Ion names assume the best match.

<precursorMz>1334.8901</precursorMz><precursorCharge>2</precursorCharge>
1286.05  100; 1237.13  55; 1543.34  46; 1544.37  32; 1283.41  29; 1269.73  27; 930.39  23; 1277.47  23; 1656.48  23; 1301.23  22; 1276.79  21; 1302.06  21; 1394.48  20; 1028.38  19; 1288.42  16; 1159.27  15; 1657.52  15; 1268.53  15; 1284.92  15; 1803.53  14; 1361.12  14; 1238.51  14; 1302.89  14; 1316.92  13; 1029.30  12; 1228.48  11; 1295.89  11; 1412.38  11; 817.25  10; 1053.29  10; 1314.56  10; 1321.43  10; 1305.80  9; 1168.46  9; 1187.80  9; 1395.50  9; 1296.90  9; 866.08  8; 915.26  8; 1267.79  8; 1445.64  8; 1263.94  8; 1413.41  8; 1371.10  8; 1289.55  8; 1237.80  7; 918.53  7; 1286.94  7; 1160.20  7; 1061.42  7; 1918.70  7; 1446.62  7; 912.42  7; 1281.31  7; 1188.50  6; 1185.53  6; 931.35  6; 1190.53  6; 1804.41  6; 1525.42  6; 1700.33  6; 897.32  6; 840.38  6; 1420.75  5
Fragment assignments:
- y8-H3PO4, 840.38
- b7, 866.08
- b8-H3PO4, 915.26
- b9-H3PO4, 1028.38
- b9-H3PO4 isotope, 1029.30
- y9, 1053.29
- b10-H3PO4, 1159.27
- b10-H3PO4 isotope, 1160.20
- y10, 1168.46
- y21-H3PO4++, 1228.48
- y21-H2O++, 1268.53
- y21++, 1277.47
- y11, 1283.41
- parent-H3PO4++, 1286.05
- b11-H3PO4, 1288.42
- b11-H3PO4 isotope, 1289.55
- y12-H3PO4, 1314.56
- y12, 1412.38
- y12 isotope, 1413.41
- y13-H3PO4, 1445.64
- y13-H3PO4 isotope, 1446.62
- y13-H2O, 1525.42
- y13, 1543.34
- y13 isotope, 1544.37
- y14, 1656.48
- y14 isotope, 1657.52
- y15, 1803.53
- y15 isotope, 1804.41
- y16, 1918.70
Peptide call: DS(+79.97)GS(+79.97)DEDFLMEDDDDSDYGSS(+79.97)K, 0.30; or DS(+79.97)GS(+79.97)DEDFLMEDDDDSDYGS(+79.97)SK, 0.30; or DS(+79.97)GS(+79.97)DEDFLMEDDDDS(+79.97)DYGSSK, 0.25
Too few site-determining ions to place the modification firmly.
Source protein: Nuclear ubiquitous casein and cyclin-dependent kinase substrate 1 (Nucks1, Q80XU3) | Protein positions: 129-150 | Species: Mus musculus

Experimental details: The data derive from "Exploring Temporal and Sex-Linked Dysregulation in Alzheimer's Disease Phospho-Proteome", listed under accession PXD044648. Material from Mus musculus was analysed. Experimental condition: material: hippocampus; time: 9 months of age; extract: TiO2-enriched phosphopeptides. Digestion protease: trypsin. Fragmentation: CID; instrument: LTQ Orbitrap Elite. MS2 resolution: low (0.5 m/z tolerance).